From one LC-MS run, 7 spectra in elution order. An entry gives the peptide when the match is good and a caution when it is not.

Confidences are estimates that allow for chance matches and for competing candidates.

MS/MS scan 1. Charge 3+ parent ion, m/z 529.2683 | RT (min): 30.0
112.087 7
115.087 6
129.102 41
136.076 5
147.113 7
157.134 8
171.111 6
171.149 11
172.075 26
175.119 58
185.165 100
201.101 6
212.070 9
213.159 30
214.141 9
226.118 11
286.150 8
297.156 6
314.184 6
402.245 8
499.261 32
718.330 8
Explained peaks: no assignments
ID: no confident match
Measured neutral mass: 1584.783 Da

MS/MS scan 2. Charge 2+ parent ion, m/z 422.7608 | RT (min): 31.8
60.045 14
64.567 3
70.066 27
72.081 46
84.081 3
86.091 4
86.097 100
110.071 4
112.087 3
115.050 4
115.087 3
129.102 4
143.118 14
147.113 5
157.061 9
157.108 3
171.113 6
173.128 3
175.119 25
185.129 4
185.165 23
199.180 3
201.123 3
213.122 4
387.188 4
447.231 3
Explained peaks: no assignments
ID: no reliable match
Measured neutral mass: 843.507 Da

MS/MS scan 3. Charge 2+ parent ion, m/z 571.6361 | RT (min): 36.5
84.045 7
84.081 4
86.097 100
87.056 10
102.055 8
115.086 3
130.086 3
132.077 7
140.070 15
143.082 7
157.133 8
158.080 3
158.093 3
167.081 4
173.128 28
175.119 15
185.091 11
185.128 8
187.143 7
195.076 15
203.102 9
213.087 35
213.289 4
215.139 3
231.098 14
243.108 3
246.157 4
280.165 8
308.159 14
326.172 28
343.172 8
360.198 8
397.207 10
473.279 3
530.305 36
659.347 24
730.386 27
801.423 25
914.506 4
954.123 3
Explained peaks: no assignments
ID: no reliable match
Measured neutral mass: 1141.258 Da

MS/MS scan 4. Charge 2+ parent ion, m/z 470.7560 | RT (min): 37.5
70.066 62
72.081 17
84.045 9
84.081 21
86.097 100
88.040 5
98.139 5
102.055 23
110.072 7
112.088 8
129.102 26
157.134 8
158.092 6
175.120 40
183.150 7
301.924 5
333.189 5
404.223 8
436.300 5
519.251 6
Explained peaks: no assignments
ID: no peptide assigned
Measured neutral mass: 939.497 Da

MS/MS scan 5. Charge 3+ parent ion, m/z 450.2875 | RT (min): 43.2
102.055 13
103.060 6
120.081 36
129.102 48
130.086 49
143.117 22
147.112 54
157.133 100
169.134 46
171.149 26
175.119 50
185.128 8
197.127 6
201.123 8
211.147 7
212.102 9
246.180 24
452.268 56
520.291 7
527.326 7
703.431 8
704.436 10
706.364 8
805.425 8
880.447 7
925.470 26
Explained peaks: no assignments
ID: unassigned
Measured neutral mass: 1347.841 Da

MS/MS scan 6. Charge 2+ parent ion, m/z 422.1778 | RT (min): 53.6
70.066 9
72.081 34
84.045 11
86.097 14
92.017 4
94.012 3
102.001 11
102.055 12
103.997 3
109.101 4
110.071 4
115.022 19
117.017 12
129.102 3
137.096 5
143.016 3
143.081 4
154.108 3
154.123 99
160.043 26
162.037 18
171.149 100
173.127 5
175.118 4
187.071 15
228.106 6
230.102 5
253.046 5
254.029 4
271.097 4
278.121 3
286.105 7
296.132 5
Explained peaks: no assignments
ID: unknown
Measured neutral mass: 842.341 Da

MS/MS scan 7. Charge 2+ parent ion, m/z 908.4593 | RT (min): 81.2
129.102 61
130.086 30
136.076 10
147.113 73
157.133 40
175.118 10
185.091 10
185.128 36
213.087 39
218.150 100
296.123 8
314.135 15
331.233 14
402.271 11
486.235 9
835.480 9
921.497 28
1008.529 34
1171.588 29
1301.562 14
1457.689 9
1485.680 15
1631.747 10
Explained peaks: no assignments
ID: no reliable match
Measured neutral mass: 1814.904 Da

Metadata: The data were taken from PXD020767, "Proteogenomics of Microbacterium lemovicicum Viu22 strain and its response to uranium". Source organism: Microbacterium sp. LEw-1055. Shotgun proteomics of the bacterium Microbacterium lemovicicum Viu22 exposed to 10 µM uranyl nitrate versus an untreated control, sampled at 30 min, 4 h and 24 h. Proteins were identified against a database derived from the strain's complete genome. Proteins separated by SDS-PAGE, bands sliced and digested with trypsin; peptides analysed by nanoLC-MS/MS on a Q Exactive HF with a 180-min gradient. Sample details: strain: Viu22. Digest: trypsin. Which instrument? Q Exactive HF.